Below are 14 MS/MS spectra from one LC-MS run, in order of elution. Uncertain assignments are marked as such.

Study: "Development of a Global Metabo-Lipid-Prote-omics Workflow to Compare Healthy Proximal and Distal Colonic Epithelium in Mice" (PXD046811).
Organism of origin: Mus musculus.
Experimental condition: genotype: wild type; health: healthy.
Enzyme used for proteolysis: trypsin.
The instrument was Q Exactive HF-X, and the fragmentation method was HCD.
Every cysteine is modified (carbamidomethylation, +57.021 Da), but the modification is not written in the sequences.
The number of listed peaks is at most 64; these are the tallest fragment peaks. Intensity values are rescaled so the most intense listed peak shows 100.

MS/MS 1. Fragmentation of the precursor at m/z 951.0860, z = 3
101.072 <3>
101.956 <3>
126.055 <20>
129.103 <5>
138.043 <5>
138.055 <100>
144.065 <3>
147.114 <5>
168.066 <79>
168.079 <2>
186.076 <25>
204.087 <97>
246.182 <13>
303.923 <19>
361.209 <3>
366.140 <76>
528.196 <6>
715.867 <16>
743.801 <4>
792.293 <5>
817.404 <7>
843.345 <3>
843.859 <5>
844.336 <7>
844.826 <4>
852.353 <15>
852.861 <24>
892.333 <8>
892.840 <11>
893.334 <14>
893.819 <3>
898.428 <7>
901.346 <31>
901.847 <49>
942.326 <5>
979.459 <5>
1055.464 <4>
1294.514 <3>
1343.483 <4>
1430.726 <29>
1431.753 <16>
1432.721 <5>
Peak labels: nothing assigned
Candidate: none found

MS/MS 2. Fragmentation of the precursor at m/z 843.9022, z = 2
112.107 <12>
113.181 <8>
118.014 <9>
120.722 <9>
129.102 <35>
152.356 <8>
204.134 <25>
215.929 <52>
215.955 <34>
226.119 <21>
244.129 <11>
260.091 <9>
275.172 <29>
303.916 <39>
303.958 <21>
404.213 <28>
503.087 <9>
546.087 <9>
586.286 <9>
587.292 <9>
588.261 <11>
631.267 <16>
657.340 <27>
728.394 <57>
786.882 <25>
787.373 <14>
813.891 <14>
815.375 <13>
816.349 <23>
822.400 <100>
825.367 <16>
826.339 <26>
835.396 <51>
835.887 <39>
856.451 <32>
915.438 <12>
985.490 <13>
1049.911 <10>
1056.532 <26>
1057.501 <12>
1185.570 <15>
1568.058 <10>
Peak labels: nothing assigned
Candidate: none found

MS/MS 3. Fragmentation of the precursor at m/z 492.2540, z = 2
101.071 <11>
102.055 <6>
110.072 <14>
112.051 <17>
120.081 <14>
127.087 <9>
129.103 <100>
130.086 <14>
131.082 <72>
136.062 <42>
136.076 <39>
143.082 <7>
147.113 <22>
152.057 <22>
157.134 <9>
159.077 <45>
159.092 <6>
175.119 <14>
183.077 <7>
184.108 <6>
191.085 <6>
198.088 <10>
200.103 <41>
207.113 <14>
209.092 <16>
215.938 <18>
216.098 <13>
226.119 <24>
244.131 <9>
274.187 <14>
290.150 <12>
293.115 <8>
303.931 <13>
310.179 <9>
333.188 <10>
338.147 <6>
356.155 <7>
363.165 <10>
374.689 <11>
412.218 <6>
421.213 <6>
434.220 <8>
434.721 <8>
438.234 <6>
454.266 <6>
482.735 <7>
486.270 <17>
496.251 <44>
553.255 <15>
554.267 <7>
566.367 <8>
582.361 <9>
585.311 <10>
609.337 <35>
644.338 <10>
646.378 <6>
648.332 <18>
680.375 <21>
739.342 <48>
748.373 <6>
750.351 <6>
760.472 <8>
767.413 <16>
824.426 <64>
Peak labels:
  131.082 a2
  136.076 immonium Y
  159.077 b2
  175.119 y1
  198.088 b3-H2O
  216.098 b3
  333.188 y3
  356.155 b5-H2O
  496.251 y4
  609.337 y5
  680.375 y6
  767.413 y7
  824.426 y8
Candidate: SAGSALYASR as its M+1 isotope (fairly high, 90%)
Bond coverage: 7 of 9

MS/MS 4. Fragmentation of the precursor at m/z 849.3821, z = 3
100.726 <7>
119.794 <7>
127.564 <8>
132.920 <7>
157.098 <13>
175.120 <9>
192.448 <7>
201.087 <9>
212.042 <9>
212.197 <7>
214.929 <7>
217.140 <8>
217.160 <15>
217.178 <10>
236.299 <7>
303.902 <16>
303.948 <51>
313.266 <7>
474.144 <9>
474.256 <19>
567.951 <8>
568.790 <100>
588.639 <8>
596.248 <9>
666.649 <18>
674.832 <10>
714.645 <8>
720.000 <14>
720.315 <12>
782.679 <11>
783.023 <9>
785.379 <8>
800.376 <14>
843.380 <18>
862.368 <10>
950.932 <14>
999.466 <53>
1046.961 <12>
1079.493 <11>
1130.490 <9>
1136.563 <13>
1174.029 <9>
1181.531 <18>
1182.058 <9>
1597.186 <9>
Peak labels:
  175.120 y1
  201.087 b2
  568.790 y9²⁺
  674.832 y11²⁺
  800.376 y13²⁺
  843.380 precursor-H2O³⁺
  950.932 y16²⁺
  999.466 y17²⁺
  1079.493 y18²⁺
  1136.563 y9
Candidate: EASTCPDVSHNPDPCSLNPHRR (fairly high, 90%)
Precursor error: +2.3 ppm
Bond coverage: 8 of 21
Protein: Mucin-2 (Muc2, Q80Z19)

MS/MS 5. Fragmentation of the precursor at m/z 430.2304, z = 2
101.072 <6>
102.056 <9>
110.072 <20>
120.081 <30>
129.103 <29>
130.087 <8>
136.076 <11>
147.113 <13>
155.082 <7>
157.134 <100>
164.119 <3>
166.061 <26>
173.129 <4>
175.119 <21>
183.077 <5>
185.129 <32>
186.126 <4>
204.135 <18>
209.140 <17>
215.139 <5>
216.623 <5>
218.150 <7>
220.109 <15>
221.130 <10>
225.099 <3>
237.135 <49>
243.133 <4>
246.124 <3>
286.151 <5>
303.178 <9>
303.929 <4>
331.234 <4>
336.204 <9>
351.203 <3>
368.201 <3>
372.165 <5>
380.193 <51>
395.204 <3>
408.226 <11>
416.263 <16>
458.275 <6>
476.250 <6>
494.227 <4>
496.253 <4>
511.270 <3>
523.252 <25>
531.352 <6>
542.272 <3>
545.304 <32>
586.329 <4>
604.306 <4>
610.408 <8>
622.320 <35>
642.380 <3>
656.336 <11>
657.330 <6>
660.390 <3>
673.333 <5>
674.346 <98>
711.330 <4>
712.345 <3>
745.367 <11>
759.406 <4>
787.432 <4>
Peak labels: nothing assigned
Candidate: unidentified

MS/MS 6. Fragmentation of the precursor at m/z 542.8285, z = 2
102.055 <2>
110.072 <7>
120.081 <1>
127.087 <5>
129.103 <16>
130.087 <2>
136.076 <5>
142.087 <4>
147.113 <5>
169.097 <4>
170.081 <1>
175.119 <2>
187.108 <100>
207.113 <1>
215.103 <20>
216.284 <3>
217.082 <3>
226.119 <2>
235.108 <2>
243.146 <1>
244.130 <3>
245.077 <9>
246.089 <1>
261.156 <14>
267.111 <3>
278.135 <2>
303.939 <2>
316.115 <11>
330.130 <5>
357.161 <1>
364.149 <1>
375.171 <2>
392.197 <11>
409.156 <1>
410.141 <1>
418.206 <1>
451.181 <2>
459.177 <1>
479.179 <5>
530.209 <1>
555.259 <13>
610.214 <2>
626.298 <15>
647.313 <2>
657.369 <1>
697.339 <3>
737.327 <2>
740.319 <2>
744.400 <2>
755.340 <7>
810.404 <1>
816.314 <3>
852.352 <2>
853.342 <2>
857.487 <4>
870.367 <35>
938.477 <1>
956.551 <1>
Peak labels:
  175.119 y1
  657.369 y7
  744.400 y8
  857.487 y9
  956.551 y10
Candidate: KVLSGALSPGR (fairly high, 90%)
Precursor error: +2.2 ppm
Bond coverage: 5 of 10
Protein: Methylmalonic aciduria type A homolog, mitochondrial (Mmaa, Q8C7H1)
Apparently also in the isolation window: DVDEAYMNK/2 at m/z 542.73, with y1 147.113, b2 215.103, y2 261.156, b3 330.130, y3 392.197, b5 530.209, y4 555.259, y5 626.298, y6 755.340, y7 870.367

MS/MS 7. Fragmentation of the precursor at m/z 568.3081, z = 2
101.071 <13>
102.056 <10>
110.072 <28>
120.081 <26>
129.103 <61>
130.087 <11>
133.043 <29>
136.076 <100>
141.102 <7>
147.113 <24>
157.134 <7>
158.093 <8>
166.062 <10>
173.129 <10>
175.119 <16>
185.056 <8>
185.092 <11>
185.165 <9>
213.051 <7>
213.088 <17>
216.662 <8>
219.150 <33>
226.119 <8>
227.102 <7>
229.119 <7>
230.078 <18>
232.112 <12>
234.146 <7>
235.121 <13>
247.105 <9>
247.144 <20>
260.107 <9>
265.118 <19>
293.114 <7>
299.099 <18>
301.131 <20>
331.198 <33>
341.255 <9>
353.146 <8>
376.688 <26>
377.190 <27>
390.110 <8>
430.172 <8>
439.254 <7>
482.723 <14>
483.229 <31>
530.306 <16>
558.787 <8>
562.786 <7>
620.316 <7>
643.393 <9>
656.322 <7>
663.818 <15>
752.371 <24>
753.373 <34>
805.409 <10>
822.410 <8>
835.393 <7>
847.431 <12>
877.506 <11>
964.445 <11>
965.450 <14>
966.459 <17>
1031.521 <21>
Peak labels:
  120.081 immonium F
  129.103 y1-H2O
  130.087 y1-NH3
  147.113 y1
  226.119 b2-H2O
  227.102 b2-NH3
  234.146 y2
  331.198 y3
  805.409 b7
Candidate: KDIDSFVPSK (fairly high, 90%)
Precursor error: +8.4 ppm
Bond coverage: 3 of 9
Protein: Dihydrolipoyllysine-residue acetyltransferase component of pyruvate dehydrogenase complex, mitochondrial (Dlat, Q8BMF4)

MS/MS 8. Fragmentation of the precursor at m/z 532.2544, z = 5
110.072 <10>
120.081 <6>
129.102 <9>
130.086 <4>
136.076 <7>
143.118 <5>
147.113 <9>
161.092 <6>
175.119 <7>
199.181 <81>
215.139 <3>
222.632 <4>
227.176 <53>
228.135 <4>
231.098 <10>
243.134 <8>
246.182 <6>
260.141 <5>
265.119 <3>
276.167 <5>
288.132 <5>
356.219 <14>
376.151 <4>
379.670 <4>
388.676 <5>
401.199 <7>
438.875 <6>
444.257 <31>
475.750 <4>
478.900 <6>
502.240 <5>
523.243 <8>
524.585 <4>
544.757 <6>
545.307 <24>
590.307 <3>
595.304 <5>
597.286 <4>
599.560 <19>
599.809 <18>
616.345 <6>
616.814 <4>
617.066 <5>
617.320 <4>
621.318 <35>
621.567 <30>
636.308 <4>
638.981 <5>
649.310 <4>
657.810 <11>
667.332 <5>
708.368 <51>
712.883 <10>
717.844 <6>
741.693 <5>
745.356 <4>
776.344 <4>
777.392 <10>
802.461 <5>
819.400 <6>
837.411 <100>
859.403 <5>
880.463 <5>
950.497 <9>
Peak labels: nothing assigned
Candidate: unidentified

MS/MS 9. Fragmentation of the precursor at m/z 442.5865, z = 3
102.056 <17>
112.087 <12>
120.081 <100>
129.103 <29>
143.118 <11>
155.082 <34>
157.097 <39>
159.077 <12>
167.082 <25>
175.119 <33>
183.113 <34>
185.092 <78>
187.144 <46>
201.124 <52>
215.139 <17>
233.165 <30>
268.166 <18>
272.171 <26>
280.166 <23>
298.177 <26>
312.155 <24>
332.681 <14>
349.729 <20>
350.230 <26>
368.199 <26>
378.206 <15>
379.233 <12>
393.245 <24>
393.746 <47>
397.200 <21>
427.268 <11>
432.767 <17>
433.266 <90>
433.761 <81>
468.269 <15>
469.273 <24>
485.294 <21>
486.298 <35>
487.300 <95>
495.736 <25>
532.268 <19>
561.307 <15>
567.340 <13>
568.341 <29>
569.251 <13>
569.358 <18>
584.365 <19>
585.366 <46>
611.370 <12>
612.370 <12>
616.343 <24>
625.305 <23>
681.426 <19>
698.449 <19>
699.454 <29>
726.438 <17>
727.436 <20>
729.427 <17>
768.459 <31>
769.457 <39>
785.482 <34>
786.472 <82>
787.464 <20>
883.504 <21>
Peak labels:
  102.056 a1
  112.087 immonium R-NH3
  129.103 y1-H2O
  201.124 a2
  312.155 b3-H2O
  487.300 y4
  616.343 y5
  729.427 y6
  883.504 y8
Candidate: EVTIPGLEPSRK (fairly high, 90%)
Precursor error: +2.0 ppm
Bond coverage: 4 of 11

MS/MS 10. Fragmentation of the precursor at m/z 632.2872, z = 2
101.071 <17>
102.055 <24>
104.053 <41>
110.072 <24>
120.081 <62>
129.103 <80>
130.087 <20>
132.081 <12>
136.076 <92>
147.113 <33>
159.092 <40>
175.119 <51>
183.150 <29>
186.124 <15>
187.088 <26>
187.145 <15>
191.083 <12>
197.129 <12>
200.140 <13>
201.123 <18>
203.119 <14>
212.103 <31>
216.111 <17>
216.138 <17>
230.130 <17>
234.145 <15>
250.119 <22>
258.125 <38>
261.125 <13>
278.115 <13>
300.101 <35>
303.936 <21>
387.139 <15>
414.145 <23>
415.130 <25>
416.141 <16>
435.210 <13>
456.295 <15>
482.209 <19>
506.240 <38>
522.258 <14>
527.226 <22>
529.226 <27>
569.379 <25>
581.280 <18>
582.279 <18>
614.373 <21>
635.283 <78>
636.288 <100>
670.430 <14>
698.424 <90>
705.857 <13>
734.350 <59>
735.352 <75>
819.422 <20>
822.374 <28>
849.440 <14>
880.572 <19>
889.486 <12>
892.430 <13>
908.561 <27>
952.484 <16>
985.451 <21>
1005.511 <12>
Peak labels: nothing assigned
Candidate: no peptide assigned

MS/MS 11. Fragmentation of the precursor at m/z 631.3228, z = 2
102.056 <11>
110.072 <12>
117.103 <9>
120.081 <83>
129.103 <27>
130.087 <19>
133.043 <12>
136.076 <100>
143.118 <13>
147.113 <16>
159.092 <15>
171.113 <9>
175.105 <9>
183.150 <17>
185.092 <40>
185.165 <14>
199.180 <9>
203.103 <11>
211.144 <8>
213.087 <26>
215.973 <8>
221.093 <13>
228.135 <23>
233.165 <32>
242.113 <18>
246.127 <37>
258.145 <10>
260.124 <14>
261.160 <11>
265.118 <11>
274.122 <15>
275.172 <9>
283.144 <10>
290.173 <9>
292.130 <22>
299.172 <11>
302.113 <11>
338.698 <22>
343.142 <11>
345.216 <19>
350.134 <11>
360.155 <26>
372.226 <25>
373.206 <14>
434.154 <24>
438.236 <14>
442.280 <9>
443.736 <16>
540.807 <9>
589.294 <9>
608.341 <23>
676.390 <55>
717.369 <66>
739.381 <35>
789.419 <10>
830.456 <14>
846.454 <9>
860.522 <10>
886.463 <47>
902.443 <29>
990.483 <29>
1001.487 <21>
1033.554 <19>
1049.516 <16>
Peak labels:
  102.056 immonium E
  120.081 immonium F
  233.165 a2
  261.160 b2
  443.736 y8²⁺
  589.294 y5
  886.463 y8
  1001.487 y9
Candidate: LFDPSLEDIGR (fairly high, 90%)
Precursor error: -3.1 ppm
Bond coverage: 3 of 10
Protein: GTP-binding protein 8 (Gtpbp8, Q9CY28)
Apparently also in the isolation window: DPFYMGLYQK/2 at m/z 631.30, with y1 147.113, b2 213.087, y2 275.172, b3 360.155, y3 438.236, y5 608.341, y6 739.381, y7 902.443, y8 1049.516

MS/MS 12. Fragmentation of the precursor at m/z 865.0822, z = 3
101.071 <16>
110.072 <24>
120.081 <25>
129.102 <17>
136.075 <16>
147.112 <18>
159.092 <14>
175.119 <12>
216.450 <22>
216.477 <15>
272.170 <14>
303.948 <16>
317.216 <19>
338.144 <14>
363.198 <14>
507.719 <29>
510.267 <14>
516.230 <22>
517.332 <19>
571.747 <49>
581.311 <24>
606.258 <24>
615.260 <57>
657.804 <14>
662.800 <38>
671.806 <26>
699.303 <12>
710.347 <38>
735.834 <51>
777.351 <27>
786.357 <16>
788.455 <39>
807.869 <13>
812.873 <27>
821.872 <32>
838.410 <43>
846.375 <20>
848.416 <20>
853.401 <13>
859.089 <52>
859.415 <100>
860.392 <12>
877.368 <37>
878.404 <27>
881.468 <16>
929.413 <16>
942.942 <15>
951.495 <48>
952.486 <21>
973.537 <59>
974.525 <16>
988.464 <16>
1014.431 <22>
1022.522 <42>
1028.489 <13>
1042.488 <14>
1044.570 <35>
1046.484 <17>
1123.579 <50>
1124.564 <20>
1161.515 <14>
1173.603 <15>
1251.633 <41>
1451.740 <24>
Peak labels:
  101.071 immonium Q
  110.072 immonium H
  120.081 immonium F
  136.075 immonium Y
  175.119 y1
  363.198 y3
  507.719 b8²⁺
  510.267 y4
  571.747 b9²⁺
  581.311 y5
  606.258 b10-H2O²⁺
  615.260 b10²⁺
  662.800 b11-H2O²⁺
  671.806 b11²⁺
  710.347 y6
  735.834 b12²⁺
  777.351 b13-H2O²⁺
  786.357 b13²⁺
  812.873 b14-H2O²⁺
  821.872 b14²⁺
  838.410 y7
  859.089 precursor-H2O³⁺
  859.415 precursor-NH3³⁺
  877.368 b7
  878.404 b15²⁺
  951.495 y8
  1014.431 b8
  1022.522 y9
  1042.488 b18²⁺
  1123.579 y10
  1251.633 y11
  1451.740 y13
Candidate: ERESPYDHQSLQTALQEAFTSR (high, 99%)
Precursor error: +1.7 ppm
Bond coverage: 14 of 21
Protein: Epithelial cell adhesion molecule (Epcam, Q99JW5)

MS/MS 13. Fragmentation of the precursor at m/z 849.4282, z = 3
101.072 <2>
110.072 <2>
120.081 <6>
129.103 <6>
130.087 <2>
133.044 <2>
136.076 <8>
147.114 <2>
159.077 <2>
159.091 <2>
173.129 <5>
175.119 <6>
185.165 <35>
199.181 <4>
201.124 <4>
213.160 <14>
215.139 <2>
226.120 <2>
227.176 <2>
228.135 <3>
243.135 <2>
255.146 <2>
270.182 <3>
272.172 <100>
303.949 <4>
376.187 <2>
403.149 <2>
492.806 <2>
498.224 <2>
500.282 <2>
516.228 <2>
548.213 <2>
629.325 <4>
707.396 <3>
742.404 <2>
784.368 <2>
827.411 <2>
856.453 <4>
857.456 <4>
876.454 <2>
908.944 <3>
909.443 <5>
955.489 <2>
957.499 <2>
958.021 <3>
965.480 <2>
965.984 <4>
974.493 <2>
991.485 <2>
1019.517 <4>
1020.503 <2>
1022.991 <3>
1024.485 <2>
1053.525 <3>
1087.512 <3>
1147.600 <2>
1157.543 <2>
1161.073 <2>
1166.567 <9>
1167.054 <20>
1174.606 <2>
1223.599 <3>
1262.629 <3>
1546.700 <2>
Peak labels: nothing assigned
Candidate: no peptide assigned

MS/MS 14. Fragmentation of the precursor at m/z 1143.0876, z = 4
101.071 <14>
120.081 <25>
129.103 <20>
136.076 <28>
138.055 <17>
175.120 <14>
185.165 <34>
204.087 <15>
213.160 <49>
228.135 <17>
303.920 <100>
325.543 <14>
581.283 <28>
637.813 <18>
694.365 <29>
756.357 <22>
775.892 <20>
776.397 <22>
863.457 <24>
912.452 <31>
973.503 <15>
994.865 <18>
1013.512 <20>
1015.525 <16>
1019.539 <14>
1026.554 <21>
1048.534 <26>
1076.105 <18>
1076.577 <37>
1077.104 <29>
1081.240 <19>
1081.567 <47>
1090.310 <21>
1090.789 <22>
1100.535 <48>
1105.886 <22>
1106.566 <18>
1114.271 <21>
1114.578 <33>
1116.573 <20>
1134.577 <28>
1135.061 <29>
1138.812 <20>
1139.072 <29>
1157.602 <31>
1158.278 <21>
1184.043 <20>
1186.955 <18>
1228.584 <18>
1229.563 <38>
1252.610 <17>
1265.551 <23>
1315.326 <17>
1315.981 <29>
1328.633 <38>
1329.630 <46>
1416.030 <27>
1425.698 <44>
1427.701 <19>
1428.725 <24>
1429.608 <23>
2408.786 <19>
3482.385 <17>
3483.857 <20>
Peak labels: nothing assigned
Candidate: unknown